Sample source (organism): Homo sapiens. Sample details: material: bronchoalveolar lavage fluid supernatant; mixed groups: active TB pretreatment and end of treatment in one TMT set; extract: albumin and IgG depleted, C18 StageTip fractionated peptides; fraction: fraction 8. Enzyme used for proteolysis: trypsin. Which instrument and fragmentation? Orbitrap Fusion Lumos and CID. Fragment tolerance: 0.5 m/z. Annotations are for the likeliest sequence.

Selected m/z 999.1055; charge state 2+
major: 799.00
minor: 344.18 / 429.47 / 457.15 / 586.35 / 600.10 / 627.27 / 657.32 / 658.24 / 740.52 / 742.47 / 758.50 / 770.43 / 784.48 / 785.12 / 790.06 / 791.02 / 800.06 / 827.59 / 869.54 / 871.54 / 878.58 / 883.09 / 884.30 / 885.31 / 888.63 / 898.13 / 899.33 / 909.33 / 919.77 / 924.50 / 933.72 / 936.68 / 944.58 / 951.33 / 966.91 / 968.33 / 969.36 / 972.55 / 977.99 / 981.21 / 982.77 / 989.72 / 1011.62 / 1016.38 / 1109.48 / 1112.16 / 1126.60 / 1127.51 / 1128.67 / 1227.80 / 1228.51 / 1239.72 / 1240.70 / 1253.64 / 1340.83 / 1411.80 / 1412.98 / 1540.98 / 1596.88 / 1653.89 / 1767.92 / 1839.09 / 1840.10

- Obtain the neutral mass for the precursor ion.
  Computed: 1996.196 Da. Method: (m/z − 1.00728) × 2.

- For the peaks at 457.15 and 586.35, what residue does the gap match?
  The match is glutamate (E): gap 129.20, residue mass 129.04.

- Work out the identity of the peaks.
  344.18 b1; 457.15 b2; 586.35 b3; 657.32 b4; 658.24 b4 isotope; 740.52 y5-H2O; 742.47 a5; 758.50 y5; 770.43 b5; 799.00 b10^2; 827.59 y13^2; 869.54 b6; 871.54 y6; 898.13 b12^2; 933.72 b13^2; 1126.60 b8; 1127.51 b8 isotope; 1128.67 y8; 1227.80 y9; 1239.72 b9; 1240.70 b9 isotope; 1340.83 y10; 1411.80 y11; 1412.98 y11 isotope; 1540.98 y12; 1596.88 b10; 1653.89 y13

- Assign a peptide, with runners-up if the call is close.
  1) (tmt)-NLEAIVQEIK(tmt)PTAL [99%]

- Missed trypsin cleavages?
  Missed sites: 0.

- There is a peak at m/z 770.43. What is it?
  The ion b5 gives the peak at m/z 770.43; it corresponds to the first 5 residues (NLEAI), charge 1+.